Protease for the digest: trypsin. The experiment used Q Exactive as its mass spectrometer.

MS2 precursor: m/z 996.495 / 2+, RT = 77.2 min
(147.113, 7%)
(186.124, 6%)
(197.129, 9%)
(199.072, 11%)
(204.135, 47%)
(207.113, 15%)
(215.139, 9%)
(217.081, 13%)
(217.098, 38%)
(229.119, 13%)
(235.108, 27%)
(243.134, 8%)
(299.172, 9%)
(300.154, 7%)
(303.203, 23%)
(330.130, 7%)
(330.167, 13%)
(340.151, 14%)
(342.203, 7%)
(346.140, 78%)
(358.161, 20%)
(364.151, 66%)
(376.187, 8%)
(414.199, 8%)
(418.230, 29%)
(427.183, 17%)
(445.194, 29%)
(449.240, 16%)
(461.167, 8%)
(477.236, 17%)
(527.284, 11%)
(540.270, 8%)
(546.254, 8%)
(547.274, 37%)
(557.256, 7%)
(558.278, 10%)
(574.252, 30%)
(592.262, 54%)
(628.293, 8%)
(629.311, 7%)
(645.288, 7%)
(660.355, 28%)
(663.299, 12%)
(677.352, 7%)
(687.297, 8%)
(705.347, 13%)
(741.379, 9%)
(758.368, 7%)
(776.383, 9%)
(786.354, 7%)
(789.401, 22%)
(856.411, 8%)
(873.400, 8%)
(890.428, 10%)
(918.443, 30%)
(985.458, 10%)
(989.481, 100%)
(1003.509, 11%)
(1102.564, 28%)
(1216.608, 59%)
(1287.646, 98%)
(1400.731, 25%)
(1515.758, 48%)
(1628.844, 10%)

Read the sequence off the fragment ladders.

Precursor m/z = 996.495, charge = 2+, neutral mass = 1990.975 Da.

Starting from water plus a proton (19.018), the y series reads from the C-terminus:
y1 147.113: +128.095 = K
y2 204.135: +57.022 = G
y3 303.203: +99.068 = V
y4 418.230: +115.027 = D
y5 547.274: +129.044 = E
y6 660.355: +113.081 = L/I
y7 789.401: +129.046 = E
y8 918.443: +129.042 = E
y9 989.481: +71.038 = A
y10 1102.564: +113.083 = L/I
y11 1216.608: +114.044 = N
y12 1287.646: +71.038 = A
y13 1400.731: +113.085 = L/I
y14 1515.758: +115.027 = D
y15 1628.844: +113.086 = L/I
MH+ exceeds the last y ion by 363.14, corresponding to a gap that this step does not resolve

b-ion series, N-terminus onward, starting at 1.007 (a proton):
b2 235.108: +234.101 = possibly A + Y, or F + S, or H + P (order not shown)
b3 364.151: +129.043 = E
b4 477.236: +113.085 = L/I
b5 592.262: +115.026 = D
b6 705.347: +113.085 = L/I
b7 776.383: +71.036 = A
b8 890.428: +114.045 = N
b9 1003.509: +113.081 = L/I

Partial sequence: [234.101]ELDLANLAEELEDVGK. L stands for leucine or isoleucine, which have the same mass.

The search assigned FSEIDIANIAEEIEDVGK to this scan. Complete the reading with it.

FS weighs 234.100, for the gap of 234.101.
Total: 1990.974 Da calculated, 1990.975 Da from the precursor.

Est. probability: 0.99
Annotation: 147.11 = y1, 186.12 = y2-18, 199.07 = int SE-18, 204.14 = y2, 207.11 = a2, 215.14 = int EI-28, 217.08 = int SE, 217.10 = b2-18, 229.12 = int ID, 235.11 = b2, 243.13 = int EI, 299.17 = int IAN, 300.15 = int DIA, 303.20 = y3, 330.13 = int AEE, 330.17 = int SEI, 340.15 = int EID-18, 342.20 = int IDI, 346.14 = b3-18, 358.16 = int EID, 364.15 = b3, 414.20 = int DIAN, 418.23 = y4, 445.19 = int SEID, 449.24 = a4, 477.24 = b4, 547.27 = y5, 574.25 = b5-18, 592.26 = b5, 660.36 = y6, 677.35 = a6, 705.35 = b6, 776.38 = b7, 789.40 = y7, 873.40 = b8-17, 890.43 = b8, 918.44 = y8, 989.48 = y9, 1003.51 = b9, 1102.56 = y10, 1216.61 = y11, 1287.65 = y12, 1400.73 = y13, 1515.76 = y14, 1628.84 = y15